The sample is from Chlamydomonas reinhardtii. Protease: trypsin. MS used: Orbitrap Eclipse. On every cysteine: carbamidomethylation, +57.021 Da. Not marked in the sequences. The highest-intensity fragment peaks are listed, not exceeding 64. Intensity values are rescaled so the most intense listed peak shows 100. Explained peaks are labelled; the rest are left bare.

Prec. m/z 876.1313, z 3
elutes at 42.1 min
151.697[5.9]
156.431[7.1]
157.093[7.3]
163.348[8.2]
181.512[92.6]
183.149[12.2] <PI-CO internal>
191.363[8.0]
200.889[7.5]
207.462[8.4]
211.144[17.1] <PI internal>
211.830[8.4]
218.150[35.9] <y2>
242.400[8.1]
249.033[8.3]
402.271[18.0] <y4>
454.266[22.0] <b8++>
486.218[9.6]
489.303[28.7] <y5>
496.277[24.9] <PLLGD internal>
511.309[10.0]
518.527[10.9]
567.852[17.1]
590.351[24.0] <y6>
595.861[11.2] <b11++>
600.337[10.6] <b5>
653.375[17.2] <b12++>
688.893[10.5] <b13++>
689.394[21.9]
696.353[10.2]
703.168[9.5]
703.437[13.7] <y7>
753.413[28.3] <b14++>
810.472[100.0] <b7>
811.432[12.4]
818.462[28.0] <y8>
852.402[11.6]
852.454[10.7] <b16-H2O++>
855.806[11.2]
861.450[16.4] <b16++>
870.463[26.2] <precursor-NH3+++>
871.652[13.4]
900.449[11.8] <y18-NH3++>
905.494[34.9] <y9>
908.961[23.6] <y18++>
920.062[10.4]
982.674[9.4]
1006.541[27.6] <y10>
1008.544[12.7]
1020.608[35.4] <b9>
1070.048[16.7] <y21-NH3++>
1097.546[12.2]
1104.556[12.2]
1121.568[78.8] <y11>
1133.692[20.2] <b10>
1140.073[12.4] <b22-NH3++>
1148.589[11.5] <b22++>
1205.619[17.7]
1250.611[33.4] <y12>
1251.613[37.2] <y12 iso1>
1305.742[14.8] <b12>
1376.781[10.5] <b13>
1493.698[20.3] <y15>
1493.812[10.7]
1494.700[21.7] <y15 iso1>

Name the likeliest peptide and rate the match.
KLTQEPIPLLGDAEDTSDLTSAIAK - 99%

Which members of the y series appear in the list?
y2, y4, y5, y6, y7, y8, y9, y10, y11, y12, y15 and y18.

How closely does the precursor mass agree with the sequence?
The m/z calculates to 876.1322, so the error is -1.1 ppm.